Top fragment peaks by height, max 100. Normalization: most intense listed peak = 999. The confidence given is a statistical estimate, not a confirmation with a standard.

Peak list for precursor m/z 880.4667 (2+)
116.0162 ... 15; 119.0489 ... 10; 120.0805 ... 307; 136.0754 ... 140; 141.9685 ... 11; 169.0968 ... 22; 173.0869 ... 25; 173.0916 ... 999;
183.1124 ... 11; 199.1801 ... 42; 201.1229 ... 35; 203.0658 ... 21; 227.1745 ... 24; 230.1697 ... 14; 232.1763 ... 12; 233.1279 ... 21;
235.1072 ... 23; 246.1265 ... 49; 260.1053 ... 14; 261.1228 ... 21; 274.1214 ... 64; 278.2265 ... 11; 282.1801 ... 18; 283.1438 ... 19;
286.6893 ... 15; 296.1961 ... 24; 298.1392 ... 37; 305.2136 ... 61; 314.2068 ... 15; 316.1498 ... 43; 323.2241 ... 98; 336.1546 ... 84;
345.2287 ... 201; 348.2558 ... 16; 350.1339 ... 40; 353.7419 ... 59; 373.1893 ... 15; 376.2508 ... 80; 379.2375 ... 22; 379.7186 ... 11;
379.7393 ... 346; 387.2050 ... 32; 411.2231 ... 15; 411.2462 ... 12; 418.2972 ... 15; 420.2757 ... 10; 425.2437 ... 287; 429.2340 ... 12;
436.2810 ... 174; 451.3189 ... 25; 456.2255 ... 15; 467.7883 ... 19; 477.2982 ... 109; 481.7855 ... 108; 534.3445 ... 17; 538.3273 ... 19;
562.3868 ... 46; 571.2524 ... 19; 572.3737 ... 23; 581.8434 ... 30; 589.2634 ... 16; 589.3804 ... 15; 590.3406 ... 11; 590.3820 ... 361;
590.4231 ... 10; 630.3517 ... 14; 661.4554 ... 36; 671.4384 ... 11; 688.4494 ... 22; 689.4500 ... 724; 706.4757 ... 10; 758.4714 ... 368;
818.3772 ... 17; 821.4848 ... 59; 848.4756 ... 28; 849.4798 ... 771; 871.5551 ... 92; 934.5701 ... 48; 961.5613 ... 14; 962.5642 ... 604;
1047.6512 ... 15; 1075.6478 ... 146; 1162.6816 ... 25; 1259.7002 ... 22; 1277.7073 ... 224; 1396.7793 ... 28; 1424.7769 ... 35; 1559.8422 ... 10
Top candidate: [+304.2071]-ATLVC[+57.0215]LISDFYPG
Conf.: very high, 99%
Monoisotopic mass: 1758.9187 Da
Mass error: +0.1 ppm
Cleavages seen: 11 of 12
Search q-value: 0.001
Observed mass: 1758.919 Da
Fragment annotation: y2 173.0916 | b5 849.4798 | b4 689.4500 | b6 962.5642 | b3 590.3820 | Imm-F 120.0805 | b9 1277.7073 | b7 1075.6478 | Imm-Y 136.0754 | b2 477.2982 | y3 336.1546 | b1 376.2508 | internal C[+57.0215]L 274.1214 | tag ion 305.2136 | a5 821.4848 | internal C[+57.0215]L-CO 246.1265 | a6 934.5701 | a3 562.3868 | internal ISD 316.1498 | internal LI-CO 199.1801 | internal SDF 350.1339 | internal ISD-H2O 298.1392 | a4 661.4554 | b10 1424.7769 | internal IS 201.1229 | internal C[+57.0215]LI 387.2050 | a10 1396.7793 | b8 1162.6816 | internal TLV-H2O 296.1961 | internal LI 227.1745 | b3-H2O 572.3737 | b9-H2O 1259.7002 | internal SD 203.0658 | internal YP-CO 233.1279 | internal YP 261.1228 | a1 348.2558 | a7 1047.6512 | internal TLV 314.2068 | internal LVC[+57.0215] 373.1893 | internal VC[+57.0215] 260.1053 | internal LISD 429.2340 | b4-H2O 671.4384 | internal IS-H2O 183.1124

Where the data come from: The biological material was derived from Homo sapiens. Proteolysis: trypsin. Measured on Orbitrap Exploris 480 (HCD).